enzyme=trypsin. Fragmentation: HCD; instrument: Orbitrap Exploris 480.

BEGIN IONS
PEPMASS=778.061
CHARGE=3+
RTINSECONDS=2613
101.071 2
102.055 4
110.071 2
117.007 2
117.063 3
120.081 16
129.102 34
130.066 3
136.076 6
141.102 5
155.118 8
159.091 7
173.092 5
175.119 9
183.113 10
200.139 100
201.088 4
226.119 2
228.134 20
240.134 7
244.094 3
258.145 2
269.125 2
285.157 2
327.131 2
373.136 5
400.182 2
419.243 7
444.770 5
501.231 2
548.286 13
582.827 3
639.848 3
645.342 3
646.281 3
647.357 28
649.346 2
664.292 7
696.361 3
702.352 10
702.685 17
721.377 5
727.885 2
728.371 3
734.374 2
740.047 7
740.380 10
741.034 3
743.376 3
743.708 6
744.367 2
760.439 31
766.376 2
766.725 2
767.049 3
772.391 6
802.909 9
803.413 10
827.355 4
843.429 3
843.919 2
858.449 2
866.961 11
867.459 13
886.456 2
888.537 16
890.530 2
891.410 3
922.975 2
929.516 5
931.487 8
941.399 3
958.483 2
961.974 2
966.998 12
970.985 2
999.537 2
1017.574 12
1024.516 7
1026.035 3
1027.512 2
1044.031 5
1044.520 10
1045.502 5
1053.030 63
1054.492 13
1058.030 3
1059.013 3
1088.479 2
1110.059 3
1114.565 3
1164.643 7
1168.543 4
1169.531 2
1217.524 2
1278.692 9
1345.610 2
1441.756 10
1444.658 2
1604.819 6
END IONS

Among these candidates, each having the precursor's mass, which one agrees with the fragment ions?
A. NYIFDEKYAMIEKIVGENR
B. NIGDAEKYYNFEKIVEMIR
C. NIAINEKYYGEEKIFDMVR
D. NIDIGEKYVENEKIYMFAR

NIGDAEKYYNFEKIVEMIR, labeled B. Matched b and y fragment ions: 1 for A, 30 for B, 3 for C and 4 for D.

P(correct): 99%
Fragment annotation:
102.055	imm. E
120.081	imm. F
136.076	imm. Y
173.092	int AE-CO
175.119	y1+
200.139	a2+
201.088	int AE
228.134	b2+
240.134	int EK-H2O
244.094	int GDA
258.145	int EK
285.157	b3+
373.136	int GDAE
400.182	b4+
419.243	y3+
444.770	y7++
548.286	y4+
582.827	y9++
639.848	y10++
647.357	y5+
702.352	y17+++
702.685	y17+++ iso1
721.377	y11++
728.371	b7+
740.047	y18+++
740.380	y18+++ iso1
760.439	y6+
772.391	prec-NH3+++
802.909	y12++
803.413	y12++ iso1
843.429	b14++
858.449	y13-NH3++
866.961	y13++
867.459	y13++ iso1
888.537	y7+
891.410	b8+
922.975	y14-NH3++
931.487	y14++
958.483	y15-NH3++
966.998	y15++
1017.574	y8+
1024.516	y16++
1044.031	y17-H2O++
1044.520	y17-NH3++
1053.030	y17++
1054.492	b9+
1164.643	y9+
1168.543	b10+
1278.692	y10+
1441.756	y11+
1444.658	b12+
1604.819	y12+